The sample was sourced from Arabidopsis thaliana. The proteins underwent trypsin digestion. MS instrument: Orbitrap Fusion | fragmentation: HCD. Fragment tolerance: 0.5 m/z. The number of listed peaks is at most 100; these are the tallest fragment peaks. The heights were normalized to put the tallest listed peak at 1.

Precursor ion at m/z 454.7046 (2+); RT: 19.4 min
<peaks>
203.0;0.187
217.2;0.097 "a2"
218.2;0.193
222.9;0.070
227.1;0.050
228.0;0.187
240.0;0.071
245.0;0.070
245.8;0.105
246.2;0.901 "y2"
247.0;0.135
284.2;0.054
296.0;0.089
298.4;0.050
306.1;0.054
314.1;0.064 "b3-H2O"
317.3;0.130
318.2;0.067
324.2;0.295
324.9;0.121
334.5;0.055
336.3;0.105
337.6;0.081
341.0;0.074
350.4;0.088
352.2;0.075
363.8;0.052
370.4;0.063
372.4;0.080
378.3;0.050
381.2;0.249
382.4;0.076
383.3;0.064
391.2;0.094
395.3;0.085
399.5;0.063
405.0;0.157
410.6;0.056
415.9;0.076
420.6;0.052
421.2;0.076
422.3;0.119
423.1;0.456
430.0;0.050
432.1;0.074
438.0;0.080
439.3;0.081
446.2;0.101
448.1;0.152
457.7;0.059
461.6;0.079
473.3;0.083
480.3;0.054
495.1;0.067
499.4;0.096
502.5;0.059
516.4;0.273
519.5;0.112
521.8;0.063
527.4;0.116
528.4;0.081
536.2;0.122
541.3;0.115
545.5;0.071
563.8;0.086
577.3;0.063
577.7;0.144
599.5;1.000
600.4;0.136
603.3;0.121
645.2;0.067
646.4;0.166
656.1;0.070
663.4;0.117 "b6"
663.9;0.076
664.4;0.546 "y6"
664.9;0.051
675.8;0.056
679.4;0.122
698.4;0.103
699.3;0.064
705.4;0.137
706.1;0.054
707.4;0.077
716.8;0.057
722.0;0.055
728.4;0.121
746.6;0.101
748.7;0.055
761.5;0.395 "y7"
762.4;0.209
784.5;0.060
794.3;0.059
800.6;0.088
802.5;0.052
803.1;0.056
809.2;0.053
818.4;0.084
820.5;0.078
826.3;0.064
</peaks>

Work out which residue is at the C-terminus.
Lysine, symbol K.

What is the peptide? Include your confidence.
M(+15.99)PSESDVK
Probability: 0.99
Other candidates: none close

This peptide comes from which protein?
4-alpha-glucanotransferase DPE2 (DPE2, Q8RXD9), residues 784 to 791 (not unique: other genes encoding it, 4).

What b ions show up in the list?
b6.